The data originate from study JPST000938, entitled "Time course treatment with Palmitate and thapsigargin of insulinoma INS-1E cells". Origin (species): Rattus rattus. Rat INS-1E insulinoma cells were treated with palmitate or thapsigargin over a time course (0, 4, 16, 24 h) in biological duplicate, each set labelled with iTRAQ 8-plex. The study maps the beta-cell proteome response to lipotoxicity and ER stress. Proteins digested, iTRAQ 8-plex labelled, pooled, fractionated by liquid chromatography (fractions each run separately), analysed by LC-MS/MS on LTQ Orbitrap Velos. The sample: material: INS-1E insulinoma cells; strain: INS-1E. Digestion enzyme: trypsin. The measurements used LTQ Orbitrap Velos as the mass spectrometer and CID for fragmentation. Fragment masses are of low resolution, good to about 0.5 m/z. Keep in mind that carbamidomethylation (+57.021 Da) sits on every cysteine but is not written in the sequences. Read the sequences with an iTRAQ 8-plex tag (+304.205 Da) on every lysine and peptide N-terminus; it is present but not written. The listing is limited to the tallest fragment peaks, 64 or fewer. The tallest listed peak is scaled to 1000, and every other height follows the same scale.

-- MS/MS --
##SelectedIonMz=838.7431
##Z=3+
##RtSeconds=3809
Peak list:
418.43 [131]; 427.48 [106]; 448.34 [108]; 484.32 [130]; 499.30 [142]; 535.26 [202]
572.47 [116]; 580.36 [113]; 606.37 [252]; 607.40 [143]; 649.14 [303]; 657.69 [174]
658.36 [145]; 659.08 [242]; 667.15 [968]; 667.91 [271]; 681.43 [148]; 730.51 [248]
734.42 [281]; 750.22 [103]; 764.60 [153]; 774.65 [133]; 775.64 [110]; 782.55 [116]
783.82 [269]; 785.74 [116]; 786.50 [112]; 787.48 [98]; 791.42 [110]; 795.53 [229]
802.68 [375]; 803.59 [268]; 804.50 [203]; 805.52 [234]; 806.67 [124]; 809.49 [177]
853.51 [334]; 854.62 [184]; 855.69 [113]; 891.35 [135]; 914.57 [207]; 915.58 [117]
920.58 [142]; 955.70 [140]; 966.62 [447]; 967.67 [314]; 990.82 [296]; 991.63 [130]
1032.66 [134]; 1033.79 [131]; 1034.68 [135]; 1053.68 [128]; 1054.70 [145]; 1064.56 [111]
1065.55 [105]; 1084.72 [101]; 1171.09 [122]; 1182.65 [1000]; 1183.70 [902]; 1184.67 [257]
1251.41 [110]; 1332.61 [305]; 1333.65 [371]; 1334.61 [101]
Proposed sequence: IGCFALSEPGNGSDAGAASTTAR
Chance of being right: 0.99
Elemental formula: C97[13C]7H168N31[15N]O38S | Matched intensity: 46% | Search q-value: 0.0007 | Protein: Short-chain specific acyl-CoA dehydrogenase, mitochondrial (Acads, P15651) | Observed mass: 2513.207 Da | Order taken from the database: G2-F4, P9-N11, G12-S13, G16-A17, T21-R23
Peaks accounted for: 448.34 = y4, 535.26 = y5, 606.37 = y6, 734.42 = y8, 805.52 = y9, 920.58 = y10, 1064.56 = y12, 1332.61 = y15, 667.15 = y15²⁺, 418.43 = b1, 782.55 = b4, 853.51 = b5, 966.62 = b6, 1053.68 = b7, 1182.65 = b8, 1084.72 = b20²⁺, 806.67 = y9 iso1, 854.62 = b5 iso1, 967.67 = b6 iso1, 1183.70 = b8 iso1